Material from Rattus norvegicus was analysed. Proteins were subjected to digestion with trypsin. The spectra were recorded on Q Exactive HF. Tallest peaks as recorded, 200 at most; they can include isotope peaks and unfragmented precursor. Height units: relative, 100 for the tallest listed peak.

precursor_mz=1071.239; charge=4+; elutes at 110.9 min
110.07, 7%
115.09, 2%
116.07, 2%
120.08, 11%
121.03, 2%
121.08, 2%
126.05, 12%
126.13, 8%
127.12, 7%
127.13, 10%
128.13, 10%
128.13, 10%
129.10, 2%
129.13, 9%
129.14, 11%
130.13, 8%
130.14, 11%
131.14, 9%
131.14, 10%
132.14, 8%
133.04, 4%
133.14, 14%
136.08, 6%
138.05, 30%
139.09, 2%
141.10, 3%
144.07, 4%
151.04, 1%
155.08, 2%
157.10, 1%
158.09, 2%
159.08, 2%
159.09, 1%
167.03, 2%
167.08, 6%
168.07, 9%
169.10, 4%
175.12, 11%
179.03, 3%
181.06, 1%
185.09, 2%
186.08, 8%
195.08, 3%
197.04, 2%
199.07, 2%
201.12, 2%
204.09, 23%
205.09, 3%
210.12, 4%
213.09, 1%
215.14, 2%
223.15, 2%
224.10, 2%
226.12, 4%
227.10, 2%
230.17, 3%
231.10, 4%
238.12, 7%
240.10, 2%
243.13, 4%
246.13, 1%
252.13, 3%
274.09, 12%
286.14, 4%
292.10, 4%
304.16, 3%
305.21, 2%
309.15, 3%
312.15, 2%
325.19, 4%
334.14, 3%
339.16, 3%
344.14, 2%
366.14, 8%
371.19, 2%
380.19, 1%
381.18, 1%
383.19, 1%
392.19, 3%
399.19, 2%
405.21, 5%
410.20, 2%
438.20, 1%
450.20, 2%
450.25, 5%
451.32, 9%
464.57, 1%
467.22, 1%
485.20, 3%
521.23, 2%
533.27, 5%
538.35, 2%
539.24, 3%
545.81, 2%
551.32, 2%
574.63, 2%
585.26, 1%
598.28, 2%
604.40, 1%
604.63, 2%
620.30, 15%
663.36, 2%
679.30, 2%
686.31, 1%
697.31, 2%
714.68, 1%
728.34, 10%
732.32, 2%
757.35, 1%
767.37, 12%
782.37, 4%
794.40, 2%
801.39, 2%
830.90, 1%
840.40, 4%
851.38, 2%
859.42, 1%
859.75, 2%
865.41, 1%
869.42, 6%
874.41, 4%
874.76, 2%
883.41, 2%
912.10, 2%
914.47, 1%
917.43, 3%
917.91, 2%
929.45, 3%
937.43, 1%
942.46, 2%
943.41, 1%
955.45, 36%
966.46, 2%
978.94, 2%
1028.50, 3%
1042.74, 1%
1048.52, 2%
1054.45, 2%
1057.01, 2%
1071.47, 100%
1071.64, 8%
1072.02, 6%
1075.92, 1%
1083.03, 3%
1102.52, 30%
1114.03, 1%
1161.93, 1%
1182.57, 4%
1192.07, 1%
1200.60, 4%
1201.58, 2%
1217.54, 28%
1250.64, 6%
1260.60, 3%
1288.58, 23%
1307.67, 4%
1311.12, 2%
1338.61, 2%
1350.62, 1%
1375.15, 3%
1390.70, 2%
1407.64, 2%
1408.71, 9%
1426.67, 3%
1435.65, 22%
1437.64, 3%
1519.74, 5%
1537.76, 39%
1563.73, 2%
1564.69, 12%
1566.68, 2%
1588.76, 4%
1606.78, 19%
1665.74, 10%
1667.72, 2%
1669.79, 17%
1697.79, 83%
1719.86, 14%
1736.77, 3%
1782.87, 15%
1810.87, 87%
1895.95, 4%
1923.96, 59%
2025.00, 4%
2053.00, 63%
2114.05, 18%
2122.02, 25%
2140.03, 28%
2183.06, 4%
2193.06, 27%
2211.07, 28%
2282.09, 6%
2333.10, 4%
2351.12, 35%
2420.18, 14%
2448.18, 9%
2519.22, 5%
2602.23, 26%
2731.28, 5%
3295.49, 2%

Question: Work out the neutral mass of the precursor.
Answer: The neutral mass is 4280.927 Da, from (m/z − 1.00728) × 4.

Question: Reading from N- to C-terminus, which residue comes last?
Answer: Arginine (R).

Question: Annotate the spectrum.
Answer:
- 175.12: y1 +R
- 304.16: y2 +E
- 405.21: y3 +T
- 533.27: y4 +Q
- 620.30: y5 +S
- 767.37: y6 +F
- 955.45: y8 +ST
- 1102.52: y9 +F
- 1217.54: y10 +D
- 1288.58: y11 +A
- 1435.65: y12 +F
- 1564.69: y13 +E
- 1665.74: y14 +T
- 1736.77: y15 +A
- 545.81: b8++
- 1250.64: b9 +C(+57.02)
- 1307.67: b10 +G
- 1408.71: b11 +T
- 1537.76: b12 +E
- 1697.79: b13 +C(+57.02)
- 1810.87: b14 +I
- 1923.96: b15 +L
- 2053.00: b16 +E
- 2140.03: b17 +S
- 2211.07: b18 +A
- 2282.09: b19 +A
- 158.09: y1-NH3
- 851.38: y7-NH3
- 937.43: y8-H2O
- 1390.70: b11-H2O
- 1519.74: b12-H2O
- 2122.02: b17-H2O
- 2193.06: b18-H2O
- 2351.12: b20-H3PO4
- 2448.18: b21-H3PO4
- 2519.22: b22-H3PO4
- 1350.62: b23-H2O++
- 1375.15: b24-H3PO4++
- 1669.79: a13
- 1782.87: a14
- 1895.95: a15
- 2025.00: a16
- 2183.06: a18
- 141.10: internal-PA-CO
- 159.08: internal-GT
- 169.10: internal-PA
- 201.12: internal-LS
- 213.09: internal-TE-H2O
- 215.14: internal-LE-CO
- 231.10: internal-TE
- 243.13: internal-LE
- 334.14: internal-FAD
- 399.19: internal-PATE
- 120.08: imm F
- 133.04: imm C(cam)
- 305.21: intact tag
- 126.13: tag reporter
- 127.12: tag reporter
- 127.13: tag reporter
- 128.13: tag reporter
- 128.13: tag reporter
- 129.13: tag reporter
- 129.14: tag reporter
- 130.13: tag reporter
- 130.14: tag reporter
- 131.14: tag reporter
- 131.14: tag reporter
- 132.14: tag reporter
- 133.14: tag reporter
- 121.08: imm F M+1

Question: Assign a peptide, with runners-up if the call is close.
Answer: (+304.21)-GSRPLSTSC(+57.02)GTEC(+57.02)ILESAAS(+79.97)PATEFADFSTFSQTER (confidence 98%)

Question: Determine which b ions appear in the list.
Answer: b8, b9, b10, b11, b12, b13, b14, b15, b16, b17, b18 and b19.

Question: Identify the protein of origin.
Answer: Aftiphilin (Aftph, A0A8I5ZX25), residues 208 to 243 (shared; other genes: 1).

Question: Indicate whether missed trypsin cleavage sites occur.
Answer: No.

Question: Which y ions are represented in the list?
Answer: y1, y2, y3, y4, y5, y6, y8, y9, y10, y11, y12, y13, y14 and y15.